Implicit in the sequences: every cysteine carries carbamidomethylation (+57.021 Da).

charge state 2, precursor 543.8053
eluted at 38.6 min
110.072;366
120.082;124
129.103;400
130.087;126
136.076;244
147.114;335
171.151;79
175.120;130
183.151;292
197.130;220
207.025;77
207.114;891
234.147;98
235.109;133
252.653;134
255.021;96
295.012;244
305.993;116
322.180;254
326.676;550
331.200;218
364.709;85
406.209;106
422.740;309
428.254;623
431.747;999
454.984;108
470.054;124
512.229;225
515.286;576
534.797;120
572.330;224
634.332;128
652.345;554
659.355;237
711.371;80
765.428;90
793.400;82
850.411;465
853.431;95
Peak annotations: 110.072: Imm-H | 129.103: y1-18 | 130.087: y1-17 | 147.114: y1 | 197.130: a2 | 207.114: b2-18 | 234.147: y2 | 322.180: b3 | 326.676: y6^2 | 331.200: y3 | 422.740: y8-18^2 | 428.254: y4 | 431.747: y8^2 | 515.286: y5 | 534.797: parent-18^2 | 634.332: y6-18 | 652.345: y6 | 659.355: b6 | 765.428: y7
Potential peptides:
1. (-17.03)-QIPLHSPPSK, probability 0.99
Error: +8.4 ppm
Cleavages seen: 8 of 9
Source protein: Polyhomeotic-like protein 3 (PHC3, Q8NDX5)
Organism: Homo sapiens
Order not fixed by the main ion series: Q1-I2

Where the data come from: The sample was taken from Homo sapiens. Fragmentation | HCD.